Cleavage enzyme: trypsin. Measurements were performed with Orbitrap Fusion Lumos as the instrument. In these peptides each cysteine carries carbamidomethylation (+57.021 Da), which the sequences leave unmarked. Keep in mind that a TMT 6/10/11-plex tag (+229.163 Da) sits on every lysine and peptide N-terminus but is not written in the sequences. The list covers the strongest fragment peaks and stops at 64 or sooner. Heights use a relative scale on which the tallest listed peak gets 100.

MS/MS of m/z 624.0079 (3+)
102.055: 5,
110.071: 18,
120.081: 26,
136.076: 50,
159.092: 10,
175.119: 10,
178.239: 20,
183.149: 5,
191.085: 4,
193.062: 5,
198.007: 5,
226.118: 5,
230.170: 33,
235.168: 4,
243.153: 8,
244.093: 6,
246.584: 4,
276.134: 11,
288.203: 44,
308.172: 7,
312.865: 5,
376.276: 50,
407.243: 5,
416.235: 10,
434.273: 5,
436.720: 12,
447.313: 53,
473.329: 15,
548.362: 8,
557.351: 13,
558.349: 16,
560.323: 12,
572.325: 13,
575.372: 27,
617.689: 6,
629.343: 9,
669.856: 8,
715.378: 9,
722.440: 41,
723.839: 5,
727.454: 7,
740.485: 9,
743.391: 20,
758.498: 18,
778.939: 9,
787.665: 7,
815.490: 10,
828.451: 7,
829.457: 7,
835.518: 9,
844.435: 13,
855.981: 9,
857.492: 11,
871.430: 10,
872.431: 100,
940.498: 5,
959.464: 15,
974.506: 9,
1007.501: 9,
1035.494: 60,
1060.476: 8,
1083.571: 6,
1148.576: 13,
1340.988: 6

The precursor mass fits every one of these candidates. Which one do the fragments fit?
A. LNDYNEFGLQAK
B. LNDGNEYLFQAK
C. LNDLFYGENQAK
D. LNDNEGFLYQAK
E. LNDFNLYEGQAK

The answer is B, LNDGNEYLFQAK. Matched b and y ion counts: 4 for A, 11 for B, 4 for C, 5 for D and 4 for E.

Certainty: firm, 99%
Peak identities: b6 872.43; b7 1035.49; y2 447.31; imm(Y) 136.08; y1 376.28; y4 722.44; tag ion 230.17; y3 575.37; imm(F) 120.08; b5 743.39; y3-NH3 558.35; b8 1148.58; b3 572.33; a6 844.44; int. FQ 276.13; b4 629.34; a7 1007.50; y5 835.52; int. NE 244.09; imm(E) 102.06